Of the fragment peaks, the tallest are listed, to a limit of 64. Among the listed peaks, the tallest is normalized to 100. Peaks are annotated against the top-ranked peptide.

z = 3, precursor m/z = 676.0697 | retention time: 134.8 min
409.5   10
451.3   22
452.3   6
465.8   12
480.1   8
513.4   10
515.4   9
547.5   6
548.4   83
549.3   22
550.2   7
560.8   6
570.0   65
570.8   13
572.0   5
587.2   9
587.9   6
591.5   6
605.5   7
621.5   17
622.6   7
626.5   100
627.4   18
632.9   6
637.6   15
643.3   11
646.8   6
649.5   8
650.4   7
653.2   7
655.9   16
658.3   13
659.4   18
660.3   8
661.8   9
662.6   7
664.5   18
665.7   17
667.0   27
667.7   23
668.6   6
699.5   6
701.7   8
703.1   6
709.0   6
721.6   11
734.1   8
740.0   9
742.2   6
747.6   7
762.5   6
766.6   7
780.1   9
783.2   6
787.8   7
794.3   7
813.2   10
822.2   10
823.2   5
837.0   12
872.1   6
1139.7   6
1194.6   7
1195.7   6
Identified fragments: y_1 451.3, y_2 548.4, b_6++ 513.4, b_7++ 570.0, b_8++ 626.5, a_3 649.5, b_3-H2O or y_3-NH3 659.4, b_9-H2O++ or y_9-NH3++ 667.0, y_1 M+1 452.3
Ranked matches: {"(tmtpro)-LMQGYQIIVQPK(tmtpro)": "90%"}
Mass error: -3.4 ppm; Bonds covered: 5 of 11; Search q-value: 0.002; Neutral mass: 2025.187 Da

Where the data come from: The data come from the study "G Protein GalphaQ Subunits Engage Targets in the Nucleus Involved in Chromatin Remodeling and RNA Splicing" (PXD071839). The sample originates from Homo sapiens. Experimental condition: strain: HEK293A; material: cells; extract: streptavidin pulldown of biotinylated proteins; multiplexed conditions: Galphaq(Q209L)-TurboID, Galphaq(wild type)-TurboID, TurboID-CaaX control. Digestion was done with trypsin. Measured on Orbitrap Fusion (CID). The fragment scans are low resolution (about ±0.5 m/z).